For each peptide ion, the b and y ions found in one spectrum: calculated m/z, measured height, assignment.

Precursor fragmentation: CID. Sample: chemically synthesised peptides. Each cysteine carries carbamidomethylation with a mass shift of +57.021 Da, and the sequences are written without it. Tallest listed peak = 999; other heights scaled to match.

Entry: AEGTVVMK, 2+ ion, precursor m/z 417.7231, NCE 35
    634.3593/999 = y(6)
    201.0870/382 = b(2)
    382.2046/59 = y(7)²⁺
    688.3334/46 = b(7)
    377.2217/45 = y(3)
    476.2901/44 = y(4)
    278.1533/41 = y(2)
    147.1128/34 = y(1)
    577.3378/30 = y(5)
    258.1085/23 = b(3)
    359.1561/22 = b(4)
    317.6833/21 = y(6)²⁺
    763.4019/21 = y(7)
    557.2930/21 = b(6)
    289.1725/13 = y(5)²⁺
    458.2245/11 = b(5)

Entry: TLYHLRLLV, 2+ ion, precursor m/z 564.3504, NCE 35
    505.8109/999 = b(8)²⁺
    457.2845/821 = y(7)²⁺
    449.2689/524 = b(7)²⁺
    613.4396/335 = y(5)
    750.4985/328 = y(6)
    913.5618/267 = y(7)
    375.7529/241 = y(6)²⁺
    515.2612/210 = b(4)
    500.3555/173 = y(4)
    392.7269/134 = b(6)²⁺
    897.5305/85 = b(7)
    628.3453/77 = b(5)
    215.1390/75 = b(2)
    784.4464/64 = b(6)
    513.8266/51 = y(8)²⁺
    378.2024/27 = b(3)
    1010.6146/20 = b(8)
    231.1703/19 = y(2)
    344.2544/6 = y(3)
    307.2234/4 = y(5)²⁺
    1026.6459/1 = y(8)
    258.1343/1 = b(4)²⁺

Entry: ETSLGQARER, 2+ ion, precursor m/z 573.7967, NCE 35
    509.2754/999 = y(9)²⁺
    972.4745/205 = b(9)
    175.1190/108 = y(1)
    458.7516/88 = y(8)²⁺
    415.2356/72 = y(7)²⁺
    843.4319/64 = b(8)
    304.1616/59 = y(2)
    716.3798/57 = y(6)
    358.6935/45 = y(6)²⁺
    531.2997/40 = y(4)
    318.1296/22 = b(3)
    460.2627/21 = y(3)
    488.2351/16 = b(5)
    330.1828/16 = y(5)²⁺
    829.4639/13 = y(7)
    231.0975/11 = b(2)
    916.4959/10 = y(8)
    659.3583/7 = y(5)
    431.2137/4 = b(4)
    616.2937/4 = b(6)
    422.2196/3 = b(8)²⁺
    687.3308/2 = b(7)

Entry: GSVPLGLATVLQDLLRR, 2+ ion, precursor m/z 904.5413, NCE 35
    895.5247/999 = b(10)
    782.9803/948 = y(14)²⁺
    557.3406/606 = y(9)²⁺
    557.3882/606 = y(4)
    876.0305/461 = y(16)²⁺
    1136.6674/353 = b(12)
    672.4152/247 = y(5)
    1633.9636/232 = b(16)
    832.5145/177 = y(15)²⁺
    677.9119/138 = y(12)²⁺
    1008.6088/122 = b(11)
    1251.6943/116 = b(13)
    1012.6262/97 = y(8)
    1113.6738/76 = y(9)
    800.4737/68 = y(6)
    592.8591/62 = y(10)²⁺
    649.4012/56 = y(11)²⁺
    796.4564/51 = b(9)
    817.4854/50 = b(16)²⁺
    1184.7109/48 = y(10)
    444.3041/45 = y(3)
    1564.9534/42 = y(14)
    624.3715/41 = b(7)
    734.4539/41 = y(13)²⁺
    1354.8165/38 = y(12)
    913.5578/36 = y(7)
    695.4086/35 = b(8)
    511.2875/35 = b(6)
    1297.7950/33 = y(11)
    341.1819/30 = b(4)
    331.2201/17 = y(2)
    1477.8624/13 = b(15)
    454.2660/11 = b(5)
    1364.7784/9 = b(14)
    1664.0217/8 = y(15)
    1467.9005/3 = y(13)

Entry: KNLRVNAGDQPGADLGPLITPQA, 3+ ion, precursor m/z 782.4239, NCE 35
    1016.0527/999 = b(20)²⁺
    965.5289/419 = b(19)²⁺
    315.1663/127 = y(3)
    416.2140/62 = y(4)
    908.9869/49 = b(18)²⁺
    548.7965/44 = b(10)²⁺
    661.3522/26 = b(13)²⁺
    1249.6787/16 = y(13)
    1064.5791/15 = b(21)²⁺
    803.9185/14 = b(16)²⁺
    718.8657/13 = b(14)²⁺
    484.7672/13 = b(9)²⁺
    968.5272/12 = b(9)
    739.4349/12 = y(7)
    775.4077/11 = b(15)²⁺
    796.4564/9 = y(8)
    796.4788/9 = b(7)
    1250.6600/9 = b(12)
    1024.5674/8 = y(10)
    529.2980/6 = y(5)
    725.4417/6 = b(6)
    1128.6084/5 = b(22)²⁺
    597.3229/4 = b(11)²⁺
    512.3303/4 = b(4)
    427.2538/4 = b(8)²⁺
    611.3987/3 = b(5)
    1377.7373/3 = y(14)
    995.5212/3 = y(20)²⁺
    1436.7241/3 = b(14)
    1096.5858/2 = b(10)
    642.3821/2 = y(6)
    1620.8228/2 = y(17)
    853.5002/2 = b(8)
    1109.0847/2 = y(22)²⁺
    625.8336/2 = b(12)²⁺
    852.4448/1 = b(17)²⁺
    243.1452/1 = b(2)
    1549.7856/1 = y(16)
    1549.8081/1 = b(15)
    1193.6385/1 = b(11)
    363.2245/1 = b(6)²⁺
    1152.6259/1 = y(12)
    1095.6045/1 = y(11)
    306.2030/1 = b(5)²⁺
    356.2292/1 = b(3)
    1321.6971/1 = b(13)

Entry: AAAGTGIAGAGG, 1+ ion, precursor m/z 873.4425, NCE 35
    741.3890/999 = b(10)
    798.4105/550 = b(11)
    731.3682/456 = y(10)
    660.3311/260 = y(9)
    613.3304/244 = b(8)
    670.3519/197 = b(9)
    542.2933/189 = b(7)
    502.2620/124 = y(7)
    603.3097/57 = y(8)
    445.2405/39 = y(6)
    332.1565/24 = y(5)
    429.2092/20 = b(6)
    802.4053/16 = y(11)
    372.1878/15 = b(5)

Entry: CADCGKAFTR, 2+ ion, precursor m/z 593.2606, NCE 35
    839.4193/999 = y(7)
    420.2133/959 = y(7)²⁺
    494.2722/902 = y(4)
    954.4462/875 = y(8)
    679.3886/715 = y(6)
    477.7267/652 = y(8)²⁺
    423.2350/492 = y(3)
    347.1020/492 = b(3)
    513.2453/271 = y(9)²⁺
    564.1541/231 = b(5)
    276.1666/229 = y(2)
    232.0750/204 = b(2)
    622.3671/199 = y(5)
    1011.4023/185 = b(9)
    910.3546/184 = b(8)
    763.2862/171 = b(7)
    507.1326/164 = b(4)
    692.2491/163 = b(6)
    175.1190/86 = y(1)
    311.6872/37 = y(5)²⁺
    1025.4833/36 = y(9)
    340.1979/30 = y(6)²⁺
    382.1467/7 = b(7)²⁺

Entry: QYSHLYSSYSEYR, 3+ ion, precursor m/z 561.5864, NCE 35
    554.2569/999 = y(4)
    717.3203/410 = y(5)
    891.3843/382 = y(7)
    338.1823/345 = y(2)
    467.2249/307 = y(3)
    804.3522/283 = y(6)
    359.1638/190 = y(5)²⁺
    696.3149/176 = y(11)²⁺
    396.6874/150 = b(6)²⁺
    483.7194/130 = b(8)²⁺
    277.6321/129 = y(4)²⁺
    402.6798/106 = y(6)²⁺
    1054.4476/88 = y(8)
    527.7274/84 = y(8)²⁺
    966.4316/84 = b(8)
    440.2034/80 = b(7)²⁺
    629.3042/72 = b(5)
    879.3995/68 = b(7)
    673.2884/63 = b(11)²⁺
    516.2201/62 = b(4)
    584.2695/60 = y(9)²⁺
    292.1292/55 = b(2)
    446.1958/54 = y(7)²⁺
    608.7671/50 = b(10)²⁺
    777.8466/45 = y(12)²⁺
    792.3675/33 = b(6)
    754.8201/30 = b(12)²⁺
    315.1557/27 = b(5)²⁺
    175.1190/23 = y(1)
    379.1612/20 = b(3)
    652.7990/18 = y(10)²⁺
    258.6137/8 = b(4)²⁺
    1129.4949/8 = b(9)
    1167.5317/5 = y(9)
    1216.5270/4 = b(10)
    1345.5696/3 = b(11)
    169.5948/2 = y(2)²⁺

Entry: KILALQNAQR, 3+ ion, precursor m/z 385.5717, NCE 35
    334.2287/999 = b(6)²⁺
    488.2576/883 = y(4)
    426.3075/621 = b(4)
    426.7687/621 = b(8)²⁺
    374.2146/507 = y(3)
    539.3915/479 = b(5)
    303.1775/253 = y(2)
    308.6617/201 = y(5)²⁺
    355.2704/153 = b(3)
    400.7223/140 = y(7)²⁺
    270.1994/123 = b(5)²⁺
    244.6324/119 = y(4)²⁺
    175.1190/86 = y(1)
    667.4501/80 = b(6)
    365.2037/79 = y(6)²⁺
    242.1863/68 = b(2)
    391.2502/63 = b(7)²⁺
    616.3162/55 = y(5)
    457.2643/54 = y(8)²⁺
    513.8063/51 = y(9)²⁺
    490.7980/40 = b(9)²⁺
    187.6110/18 = y(3)²⁺
    781.4930/15 = b(7)
    152.0924/4 = y(2)²⁺
    852.5302/4 = b(8)
    213.6574/2 = b(4)²⁺
    729.4002/1 = y(6)
    800.4373/1 = y(7)
    178.1388/1 = b(3)²⁺

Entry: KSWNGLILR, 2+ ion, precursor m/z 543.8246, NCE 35
    958.5469/999 = y(8)
    871.5148/564 = y(7)
    685.4355/329 = y(6)
    571.3926/299 = y(5)
    686.3621/116 = b(6)
    401.2871/106 = y(3)
    912.5302/74 = b(8)
    175.1190/72 = y(1)
    288.2030/70 = y(2)
    514.3712/62 = y(4)
    216.1343/49 = b(2)
    799.4461/48 = b(7)
    402.2136/41 = b(3)
    516.2565/18 = b(4)
    436.2610/17 = y(7)²⁺
    573.2780/10 = b(5)
    479.7771/9 = y(8)²⁺
    343.2214/2 = y(6)²⁺
    286.2000/2 = y(5)²⁺
    400.2267/2 = b(7)²⁺
    287.1426/1 = b(5)²⁺

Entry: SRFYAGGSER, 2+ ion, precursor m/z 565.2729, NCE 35
    955.4268/999 = b(9)
    886.4053/799 = y(8)
    739.3369/519 = y(7)
    739.3522/519 = b(7)
    505.2365/334 = y(5)
    576.2736/320 = y(6)
    175.1190/278 = y(1)
    826.3842/215 = b(8)
    554.2722/181 = b(4)
    625.3093/178 = b(5)
    244.1404/153 = b(2)
    682.3307/127 = b(6)
    448.2150/104 = y(4)
    521.7569/103 = y(9)²⁺
    391.1936/87 = y(3)
    391.2088/87 = b(3)
    478.2170/79 = b(9)²⁺
    413.6957/54 = b(8)²⁺
    313.1583/42 = b(5)²⁺
    304.1616/39 = y(2)
    443.7063/35 = y(8)²⁺
    341.6690/21 = b(6)²⁺
    370.1721/21 = y(7)²⁺
    370.1797/21 = b(7)²⁺
    253.1219/7 = y(5)²⁺
    1042.5065/2 = y(9)

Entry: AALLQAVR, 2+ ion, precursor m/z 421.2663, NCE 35
    350.2292/999 = y(6)²⁺
    473.2831/943 = y(4)
    586.3671/673 = y(5)
    256.1656/366 = b(3)
    699.4512/361 = y(6)
    369.2496/358 = b(4)
    345.2245/305 = y(3)
    274.1874/186 = y(2)
    667.4138/159 = b(7)
    497.3082/153 = b(5)
    568.3453/144 = b(6)
    175.1190/143 = y(1)
    385.7478/75 = y(7)²⁺
    143.0815/73 = b(2)
    293.6872/38 = y(5)²⁺
    237.1452/10 = y(4)²⁺
    770.4883/10 = y(7)